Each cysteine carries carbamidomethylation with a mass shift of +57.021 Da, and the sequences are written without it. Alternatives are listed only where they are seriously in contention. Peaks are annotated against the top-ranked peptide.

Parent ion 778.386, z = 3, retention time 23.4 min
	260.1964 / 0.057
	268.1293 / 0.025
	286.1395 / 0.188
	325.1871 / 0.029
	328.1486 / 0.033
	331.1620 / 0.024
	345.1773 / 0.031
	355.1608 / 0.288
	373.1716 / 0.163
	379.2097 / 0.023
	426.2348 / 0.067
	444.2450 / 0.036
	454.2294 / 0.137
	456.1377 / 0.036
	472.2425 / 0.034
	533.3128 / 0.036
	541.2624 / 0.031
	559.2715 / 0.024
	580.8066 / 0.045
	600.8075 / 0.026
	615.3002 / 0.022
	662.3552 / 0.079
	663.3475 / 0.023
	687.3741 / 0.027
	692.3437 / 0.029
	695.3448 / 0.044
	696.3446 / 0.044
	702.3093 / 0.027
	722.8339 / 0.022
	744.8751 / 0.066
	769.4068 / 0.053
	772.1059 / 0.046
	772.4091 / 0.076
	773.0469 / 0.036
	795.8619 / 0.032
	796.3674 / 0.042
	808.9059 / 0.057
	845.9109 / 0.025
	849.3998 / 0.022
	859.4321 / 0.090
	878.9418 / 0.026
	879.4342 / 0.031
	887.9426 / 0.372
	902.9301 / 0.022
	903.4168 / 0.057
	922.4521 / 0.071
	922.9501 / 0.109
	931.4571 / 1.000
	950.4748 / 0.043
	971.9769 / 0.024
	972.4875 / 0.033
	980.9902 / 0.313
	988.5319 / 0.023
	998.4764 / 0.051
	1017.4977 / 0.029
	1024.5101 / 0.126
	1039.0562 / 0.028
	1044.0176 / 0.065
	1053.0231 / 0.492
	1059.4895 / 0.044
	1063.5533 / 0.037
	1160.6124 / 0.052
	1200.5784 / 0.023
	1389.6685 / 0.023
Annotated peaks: 260.20 is y2 +LK, 533.31 is y4 +CL, 662.36 is y5 +E, 1160.61 is y9, 580.81 is y9^2, 1389.67 is y11 +ND, 695.34 is y11^2, 744.88 is y12^2 +V, 808.91 is y13^2 +Q, 859.43 is y14^2 +T, 887.94 is y15^2 +G, 931.46 is y16^2 +S, 980.99 is y17^2 +V, 1024.51 is y18^2 +S, 1053.02 is y19^2 +G, 286.14 is b3 +DLG, 373.17 is b4 +S, 472.24 is b5 +V, 559.27 is b6 +S, 878.94 is y15-H2O^2, 879.43 is y15-NH3^2, 922.45 is y16-H2O^2, 922.95 is y16-NH3^2, 971.98 is y17-H2O^2, 972.49 is y17-NH3^2, 1044.02 is y19-H2O^2, 268.13 is b3-H2O, 355.16 is b4-H2O, 454.23 is b5-H2O, 541.26 is b6-H2O, 345.18 is a4, 444.25 is a5, 331.16 is internal GSVS
Top candidate: DLGSVSGTQVNDQRVDECLLK (99%)
PTMs: only the fixed ones; Chemical formula: C95H161N29O37S; Organism: Myxococcus xanthus; Order not fixed by the main ion series: D1-L2, N11-D12, Q13-D16, C18-L19, L20-K21

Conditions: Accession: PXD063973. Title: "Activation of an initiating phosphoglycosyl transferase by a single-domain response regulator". The sample originates from Myxococcus xanthus DK 1622. Sample conditions: strain: DK1622 background; material: cells. Proteins were digested with trypsin. Instrument and fragmentation method: Orbitrap Exploris 480, HCD.